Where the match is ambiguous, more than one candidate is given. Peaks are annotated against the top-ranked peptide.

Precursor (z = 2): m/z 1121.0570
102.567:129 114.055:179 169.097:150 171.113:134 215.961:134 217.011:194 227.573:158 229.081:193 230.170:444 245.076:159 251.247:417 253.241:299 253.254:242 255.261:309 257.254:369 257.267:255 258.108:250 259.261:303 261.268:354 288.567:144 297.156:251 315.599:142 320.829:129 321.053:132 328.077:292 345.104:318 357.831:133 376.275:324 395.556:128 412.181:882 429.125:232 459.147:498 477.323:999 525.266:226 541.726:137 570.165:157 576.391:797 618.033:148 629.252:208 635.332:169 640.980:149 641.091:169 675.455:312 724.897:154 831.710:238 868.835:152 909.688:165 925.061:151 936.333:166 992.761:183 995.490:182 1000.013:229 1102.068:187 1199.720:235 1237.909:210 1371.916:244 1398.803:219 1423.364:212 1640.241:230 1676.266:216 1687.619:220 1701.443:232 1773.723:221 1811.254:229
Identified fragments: 114.055 -> b1; 229.081 -> b2; 230.170 -> intact tag; 376.275 -> y1; 477.323 -> y2; 570.165 -> b5-NH3; 576.391 -> y3; 675.455 -> y4; 1199.720 -> y9
What it could be: {"(ac)-ADNDEQEPTPAQDIVVTK(tmt)": "90%"}
Share of listed intensity explained: 23%
Source protein: Peptidase M24 domain-containing protein (MGAL_10B088931, A0A8B6DFV3)
Protein's organism: Mytilus galloprovincialis
Observed mass: 2240.099 Da

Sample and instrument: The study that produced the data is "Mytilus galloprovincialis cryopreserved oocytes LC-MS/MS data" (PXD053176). Derived from Mytilus galloprovincialis. The sample: material: oocytes; multiplexed conditions: seawater control, DMSO 1.5 M, ethylene glycol 1.5 M, each cryoprotectant with flash freezing or monitored slow freezing; fraction: 1. Digested with trypsin. The spectra were recorded on LTQ Orbitrap Elite.